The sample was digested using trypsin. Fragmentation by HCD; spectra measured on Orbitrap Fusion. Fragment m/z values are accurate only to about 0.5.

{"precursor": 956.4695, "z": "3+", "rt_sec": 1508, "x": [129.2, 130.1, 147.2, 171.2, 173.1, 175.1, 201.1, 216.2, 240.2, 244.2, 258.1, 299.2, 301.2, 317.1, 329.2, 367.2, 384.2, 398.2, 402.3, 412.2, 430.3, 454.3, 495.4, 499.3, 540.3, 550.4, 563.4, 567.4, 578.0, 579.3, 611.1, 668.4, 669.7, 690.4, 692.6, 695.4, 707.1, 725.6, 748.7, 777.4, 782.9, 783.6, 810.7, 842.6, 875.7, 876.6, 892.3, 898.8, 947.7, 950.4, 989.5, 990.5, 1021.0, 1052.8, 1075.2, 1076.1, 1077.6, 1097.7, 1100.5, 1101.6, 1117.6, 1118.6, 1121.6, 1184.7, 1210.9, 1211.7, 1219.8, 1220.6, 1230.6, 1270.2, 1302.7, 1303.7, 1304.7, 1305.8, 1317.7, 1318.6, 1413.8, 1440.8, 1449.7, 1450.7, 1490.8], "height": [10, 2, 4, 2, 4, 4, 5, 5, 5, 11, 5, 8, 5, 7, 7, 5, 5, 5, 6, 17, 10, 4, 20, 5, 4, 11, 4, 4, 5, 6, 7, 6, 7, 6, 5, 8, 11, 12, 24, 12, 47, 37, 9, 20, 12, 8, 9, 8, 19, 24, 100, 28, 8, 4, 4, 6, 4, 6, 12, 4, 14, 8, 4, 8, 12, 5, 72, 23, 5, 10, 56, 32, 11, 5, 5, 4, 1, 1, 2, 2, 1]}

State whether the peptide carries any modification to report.
Modifications to report: none.

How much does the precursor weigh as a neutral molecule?
2866.387 Da, from (m/z − 1.00728) × 3.

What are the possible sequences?
LSGATPNGEAAKSPPTASLQPDSSGSSQPK, confident, 99%

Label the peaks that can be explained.
ion	m/z
y10	989.5
y25^2	1219.8
y10 M+1	990.5
y19^2	950.4
y10^2	495.4
y17^2	842.6
b5-H2O	412.2
y11	1117.6
y11-NH3	1100.5
y8	777.4
y2	244.2
y1-H2O	129.2
b5	430.3
y26^2	1270.2
y9	892.3
b18-H2O^2	810.7
y21^2	1021.0
y11 M+1	1118.6
b13	1184.7
b4	329.2
a5	402.3
b12	1097.7
y7	690.4
b3-H2O	240.2
y12	1230.6
b3	258.1
a4	301.2
y13	1317.7
b2	201.1
a6	499.3
y11-NH3 M+1	1101.6
a2	173.1
y1	147.2
y13 M+1	1318.6